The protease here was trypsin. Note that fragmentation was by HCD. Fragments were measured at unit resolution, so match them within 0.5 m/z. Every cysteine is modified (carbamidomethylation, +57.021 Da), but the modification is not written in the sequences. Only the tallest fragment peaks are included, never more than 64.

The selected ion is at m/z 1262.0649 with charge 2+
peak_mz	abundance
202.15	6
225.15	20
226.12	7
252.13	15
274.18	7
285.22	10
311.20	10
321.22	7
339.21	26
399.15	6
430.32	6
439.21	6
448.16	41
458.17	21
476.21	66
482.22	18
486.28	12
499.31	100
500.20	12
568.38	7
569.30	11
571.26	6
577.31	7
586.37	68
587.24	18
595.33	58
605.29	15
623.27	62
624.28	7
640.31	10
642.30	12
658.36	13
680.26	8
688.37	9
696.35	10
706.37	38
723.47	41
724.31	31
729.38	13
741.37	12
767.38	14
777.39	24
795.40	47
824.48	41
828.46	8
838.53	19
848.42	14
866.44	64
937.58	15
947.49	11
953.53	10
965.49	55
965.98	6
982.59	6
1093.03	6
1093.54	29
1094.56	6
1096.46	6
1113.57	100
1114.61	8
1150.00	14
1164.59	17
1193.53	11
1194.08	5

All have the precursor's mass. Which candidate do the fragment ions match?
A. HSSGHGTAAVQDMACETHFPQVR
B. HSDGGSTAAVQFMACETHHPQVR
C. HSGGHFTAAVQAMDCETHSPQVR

C, i.e. HSGGHFTAAVQAMDCETHSPQVR. How many b and y ions does each candidate match? 7 for A, 6 for B and 21 for C.

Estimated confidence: secure, 99%
Identified fragments:
225.15  b2
274.18  y2
311.20  a4
321.22  b4-H2O
339.21  b4
458.17  b5-H2O
476.21  b5
482.22  y4-NH3
499.31  y4
500.20  y4 13C
568.38  y5-H2O
569.30  y5-NH3
586.37  y5
587.24  y5 13C
595.33  a6
605.29  b6-H2O
623.27  b6
624.28  b6 13C
680.26  y11++
696.35  a7
723.47  y6
767.38  a8
777.39  b8-H2O
795.40  b8
824.48  y7
838.53  a9
848.42  b9-H2O
866.44  b9
937.58  a10
947.49  b10-H2O
953.53  y8
965.49  b10
1093.03  y19++
1093.54  b11
1094.56  b11 13C
1096.46  y9-NH3
1113.57  y9
1114.61  y9 13C
1150.00  y21++
1164.59  b12
1193.53  y22++